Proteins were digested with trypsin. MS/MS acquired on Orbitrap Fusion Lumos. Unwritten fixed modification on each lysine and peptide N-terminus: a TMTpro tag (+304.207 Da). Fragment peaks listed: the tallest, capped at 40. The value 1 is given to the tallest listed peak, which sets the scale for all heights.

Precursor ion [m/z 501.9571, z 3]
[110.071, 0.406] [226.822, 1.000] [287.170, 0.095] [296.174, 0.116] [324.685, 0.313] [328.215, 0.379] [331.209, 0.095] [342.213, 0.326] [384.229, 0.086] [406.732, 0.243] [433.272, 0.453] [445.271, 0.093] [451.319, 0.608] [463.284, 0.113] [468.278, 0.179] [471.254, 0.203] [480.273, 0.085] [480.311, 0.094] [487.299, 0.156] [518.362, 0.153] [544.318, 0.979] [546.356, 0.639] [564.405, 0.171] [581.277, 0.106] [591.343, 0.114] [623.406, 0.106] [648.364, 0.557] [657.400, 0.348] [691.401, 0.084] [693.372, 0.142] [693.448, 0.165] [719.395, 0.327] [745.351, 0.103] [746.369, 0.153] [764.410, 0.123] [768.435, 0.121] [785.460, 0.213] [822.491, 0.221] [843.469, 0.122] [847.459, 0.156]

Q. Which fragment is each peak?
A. {"331.209": "y3", "487.299": "y5", "544.318": "y6", "657.400": "y7", "785.460": "y8", "463.284": "b2", "591.343": "b3", "648.364": "b4", "719.395": "b5", "847.459": "b6", "768.435": "y8-NH3", "445.271": "b2-H2O", "691.401": "a5"}

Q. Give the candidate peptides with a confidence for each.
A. GTQGAQLGGVGVR, probability 99%

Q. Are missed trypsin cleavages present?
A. The peptide contains none.

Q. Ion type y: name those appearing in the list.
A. y3, y5, y6, y7 and y8.

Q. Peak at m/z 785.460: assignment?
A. The signal at m/z 785.460 corresponds to y8, namely the last 8 residues (QLGGVGVR), charge 1+.